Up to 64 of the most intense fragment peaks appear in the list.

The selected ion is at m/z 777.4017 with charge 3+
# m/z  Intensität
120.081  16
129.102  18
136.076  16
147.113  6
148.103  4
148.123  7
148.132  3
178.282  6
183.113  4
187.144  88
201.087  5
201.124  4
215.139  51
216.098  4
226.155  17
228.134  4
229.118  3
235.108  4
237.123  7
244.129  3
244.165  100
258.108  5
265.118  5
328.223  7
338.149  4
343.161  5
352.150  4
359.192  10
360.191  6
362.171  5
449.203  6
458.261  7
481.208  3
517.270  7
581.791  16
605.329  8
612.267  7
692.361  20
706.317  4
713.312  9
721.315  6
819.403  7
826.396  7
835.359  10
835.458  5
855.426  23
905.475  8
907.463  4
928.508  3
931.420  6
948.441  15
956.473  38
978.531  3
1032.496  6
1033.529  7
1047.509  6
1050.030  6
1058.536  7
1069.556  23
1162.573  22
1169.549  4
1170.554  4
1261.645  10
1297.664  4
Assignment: TLLNDKGYQEVITYSFVDPK - 0.99
Mods: none
Formula: C107H164N24O34
Theoretical neutral mass: 2329.1842 Da
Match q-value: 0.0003
Protein: Phenylalanine--tRNA ligase beta subunit (pheT, Q8XE32)
Residues: 500-519
Neutral mass: 2329.183 Da
Residues the ladder does not order: T1-L2, N4-Y8
Identified fragments: 120.081 = imm F, 129.102 = y1-18, 136.076 = imm Y, 147.113 = y1, 187.144 = a2, 201.124 = int EV-28, 215.139 = b2, 226.155 = y2-18, 228.134 = int LN, 229.118 = int EV, 235.108 = int SF, 237.123 = int TY-28, 244.129 = int DK, 244.165 = y2, 258.108 = int QE, 265.118 = int TY, 328.223 = b3, 343.161 = int LND, 352.150 = int TYS, 359.192 = y3, 362.171 = int FVD, 449.203 = int SFVD, 458.261 = y4, 517.270 = b9^2, 581.791 = b10^2, 605.329 = y5, 692.361 = y6, 855.426 = y7, 905.475 = b8, 956.473 = y8, 1033.529 = b9, 1050.030 = y18-17^2, 1058.536 = y18^2, 1069.556 = y9, 1162.573 = b10, 1261.645 = b11, 1297.664 = y11

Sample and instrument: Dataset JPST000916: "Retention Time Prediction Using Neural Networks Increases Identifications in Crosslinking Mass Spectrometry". The biological material was derived from Escherichia coli. Experimental condition: material: Fanconi anaemia monoubiquitin ligase complex; extract: SCX fractionation; fraction: SCX 25 to 28. Peptides were produced with trypsin as the protease. Recorded on Q Exactive.